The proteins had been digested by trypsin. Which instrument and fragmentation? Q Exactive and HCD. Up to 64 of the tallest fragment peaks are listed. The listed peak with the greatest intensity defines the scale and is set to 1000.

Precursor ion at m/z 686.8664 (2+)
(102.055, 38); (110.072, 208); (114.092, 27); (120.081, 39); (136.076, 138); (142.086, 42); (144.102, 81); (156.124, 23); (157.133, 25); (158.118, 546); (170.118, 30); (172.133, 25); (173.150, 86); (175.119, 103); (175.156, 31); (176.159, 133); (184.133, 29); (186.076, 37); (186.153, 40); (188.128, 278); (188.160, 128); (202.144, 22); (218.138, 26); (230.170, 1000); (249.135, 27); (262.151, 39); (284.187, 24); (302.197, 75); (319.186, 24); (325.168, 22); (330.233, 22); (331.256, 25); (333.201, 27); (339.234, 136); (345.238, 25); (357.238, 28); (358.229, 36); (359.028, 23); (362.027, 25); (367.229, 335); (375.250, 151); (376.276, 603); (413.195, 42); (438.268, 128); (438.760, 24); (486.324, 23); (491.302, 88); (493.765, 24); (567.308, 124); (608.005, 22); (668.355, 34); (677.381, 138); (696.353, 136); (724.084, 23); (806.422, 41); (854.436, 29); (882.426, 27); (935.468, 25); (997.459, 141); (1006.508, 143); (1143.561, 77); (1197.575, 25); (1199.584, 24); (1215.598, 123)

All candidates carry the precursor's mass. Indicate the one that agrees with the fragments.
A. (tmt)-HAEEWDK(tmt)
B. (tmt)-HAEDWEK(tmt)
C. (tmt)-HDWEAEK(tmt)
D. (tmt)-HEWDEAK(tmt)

Answer: A ((tmt)-HAEEWDK(tmt)).

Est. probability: 99%
Annotation:
- y1, 376.276
- y2, 491.302
- y3, 677.381
- y4, 806.422
- y5, 935.468
- y6, 1006.508
- b1, 367.229
- b2, 438.268
- b3, 567.308
- b4, 696.353
- b5, 882.426
- b6, 997.459
- a1, 339.234
- a4, 668.355
- a5, 854.436
- immonium E, 102.055
- immonium H, 110.072
- whole tag, 230.170